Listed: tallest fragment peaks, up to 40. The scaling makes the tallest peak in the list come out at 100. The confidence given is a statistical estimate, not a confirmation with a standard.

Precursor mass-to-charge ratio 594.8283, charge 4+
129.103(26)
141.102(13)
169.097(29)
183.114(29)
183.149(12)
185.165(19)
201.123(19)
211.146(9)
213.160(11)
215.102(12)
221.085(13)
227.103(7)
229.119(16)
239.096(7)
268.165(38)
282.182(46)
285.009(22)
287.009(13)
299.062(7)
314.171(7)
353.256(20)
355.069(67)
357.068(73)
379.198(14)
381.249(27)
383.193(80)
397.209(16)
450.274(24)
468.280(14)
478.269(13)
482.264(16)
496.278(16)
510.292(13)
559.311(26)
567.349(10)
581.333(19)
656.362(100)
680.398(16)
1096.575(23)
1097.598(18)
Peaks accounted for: {"656.362": "y6", "282.182": "b3", "169.097": "b2", "381.249": "b4", "559.311": "y5", "129.103": "y1-18", "353.256": "a4", "581.333": "b6", "680.398": "b7", "468.280": "int KPEI", "510.292": "b5", "141.102": "a2"}
Likeliest peptide: APIVEAVLEETKPEITPPESVK (good)
Chemical formula: C107H178N24O36
Error: +0.2 ppm
Explained intensity: 36%
Bonds covered: 8 of 21
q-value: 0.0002
Protein's organism: Trichoplusia ni
Residues the ladder does not order: A1-P2, L8-T16, P18-K22

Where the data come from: The study's record names Spodoptera frugiperda and Trichoplusia ni. The sample: strain: High Five; material: cells; extract: tryptic peptides, high pH reversed-phase prefractionated; method: MaxQuant Andromeda peak list, HCD FTMS. Protein digestion was performed with trypsin. Fragment m/z values are singly charged equivalents where a charge could be assigned, and as recorded otherwise.